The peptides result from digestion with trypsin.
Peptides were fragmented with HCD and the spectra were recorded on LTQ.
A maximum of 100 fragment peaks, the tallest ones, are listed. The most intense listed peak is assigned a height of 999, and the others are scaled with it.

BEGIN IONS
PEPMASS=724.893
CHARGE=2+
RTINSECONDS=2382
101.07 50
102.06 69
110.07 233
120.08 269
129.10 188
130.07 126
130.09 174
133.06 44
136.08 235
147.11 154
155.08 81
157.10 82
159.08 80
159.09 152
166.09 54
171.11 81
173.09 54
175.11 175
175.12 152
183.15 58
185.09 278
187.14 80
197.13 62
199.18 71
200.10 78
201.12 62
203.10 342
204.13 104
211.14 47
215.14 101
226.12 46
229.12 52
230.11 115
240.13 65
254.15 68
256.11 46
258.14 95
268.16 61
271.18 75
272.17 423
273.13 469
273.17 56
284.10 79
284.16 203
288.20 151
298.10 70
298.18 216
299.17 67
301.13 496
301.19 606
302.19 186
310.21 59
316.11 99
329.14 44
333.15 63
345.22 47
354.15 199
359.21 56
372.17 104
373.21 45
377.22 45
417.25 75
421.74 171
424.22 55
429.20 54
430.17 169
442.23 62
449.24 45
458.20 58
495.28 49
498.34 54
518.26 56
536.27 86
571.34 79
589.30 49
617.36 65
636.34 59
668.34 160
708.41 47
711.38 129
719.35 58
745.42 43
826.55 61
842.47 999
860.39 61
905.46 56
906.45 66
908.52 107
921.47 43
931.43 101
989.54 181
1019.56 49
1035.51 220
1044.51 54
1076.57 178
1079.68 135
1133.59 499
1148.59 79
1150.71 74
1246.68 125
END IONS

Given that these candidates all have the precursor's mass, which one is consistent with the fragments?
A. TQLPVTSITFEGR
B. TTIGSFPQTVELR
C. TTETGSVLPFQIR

TTIGSFPQTVELR (B). Matches among the b and y ions: 2 for A, 13 for B and 4 for C.

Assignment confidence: almost certain
Matched peaks: 175.12 y1 | 288.20 y2 | 417.25 y3 | 617.36 y5 | 745.42 y6 | 842.47 y7 | 421.74 y7²⁺ | 989.54 y8 | 495.28 y8²⁺ | 1076.57 y9 | 1133.59 y10 | 1246.68 y11 | 203.10 b2 | 271.18 y2-NH3 | 185.09 b2-H2O | 298.18 b3-H2O | 442.23 b5-H2O | 589.30 b6-H2O | 175.11 a2 | 240.13 internal IGS-H2O | 258.14 internal IGS | 101.07 immonium Q | 102.06 immonium E | 120.08 immonium F